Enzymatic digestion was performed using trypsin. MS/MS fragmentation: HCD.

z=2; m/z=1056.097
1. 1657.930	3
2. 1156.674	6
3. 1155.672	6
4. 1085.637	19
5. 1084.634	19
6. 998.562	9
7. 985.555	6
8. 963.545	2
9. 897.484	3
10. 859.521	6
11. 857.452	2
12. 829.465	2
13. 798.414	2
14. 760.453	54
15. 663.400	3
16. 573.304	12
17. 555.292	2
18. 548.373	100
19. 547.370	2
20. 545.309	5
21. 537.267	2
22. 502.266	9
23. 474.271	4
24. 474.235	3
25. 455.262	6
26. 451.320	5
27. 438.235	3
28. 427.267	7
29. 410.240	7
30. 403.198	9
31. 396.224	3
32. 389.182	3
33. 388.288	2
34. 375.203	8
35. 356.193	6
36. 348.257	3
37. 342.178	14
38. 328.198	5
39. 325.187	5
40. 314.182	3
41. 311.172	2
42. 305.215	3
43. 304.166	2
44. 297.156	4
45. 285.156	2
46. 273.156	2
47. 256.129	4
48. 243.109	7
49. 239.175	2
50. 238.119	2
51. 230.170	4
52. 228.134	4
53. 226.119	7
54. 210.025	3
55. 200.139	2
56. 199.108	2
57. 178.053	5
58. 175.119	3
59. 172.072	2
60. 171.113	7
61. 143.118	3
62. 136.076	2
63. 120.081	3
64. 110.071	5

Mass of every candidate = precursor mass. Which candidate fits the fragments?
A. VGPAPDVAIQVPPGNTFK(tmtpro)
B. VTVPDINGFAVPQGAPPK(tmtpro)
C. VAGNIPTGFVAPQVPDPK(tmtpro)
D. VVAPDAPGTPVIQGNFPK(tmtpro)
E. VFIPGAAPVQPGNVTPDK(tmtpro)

Option C. b and y ions matched in the spectrum: 3 for A, 2 for B, 12 for C, 2 for D and 2 for E.

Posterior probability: 99%
Fragment ions: 548.37 -> y2, 760.45 -> y4, 1085.64 -> y7 isotope, 1084.63 -> y7, 342.18 -> b4, 573.30 -> PTGFVA internal, 403.20 -> PTGF internal, 502.27 -> PTGFV internal, 375.20 -> GFVA internal, 243.11 -> AGN internal, 226.12 -> PQ internal, 171.11 -> b2, 427.27 -> a5, 859.52 -> y5, 1156.67 -> y8 isotope, 455.26 -> b5, 1155.67 -> y8, 356.19 -> AGNI internal, 451.32 -> y1, 325.19 -> NIP internal, 297.16 -> APQ internal, 228.13 -> b3, 256.13 -> PTG internal, 438.24 -> b5-NH3, 396.22 -> VAPQ internal, 305.22 -> intact tag, 663.40 -> y3, 143.12 -> a2, 120.08 -> imm F, 314.18 -> a4, 857.45 -> b9, 537.27 -> PQVPD internal, 199.11 -> PT internal, 172.07 -> GN internal, 304.17 -> GFV internal, 238.12 -> PTG-H2O internal, 200.14 -> a3, 285.16 -> GNI internal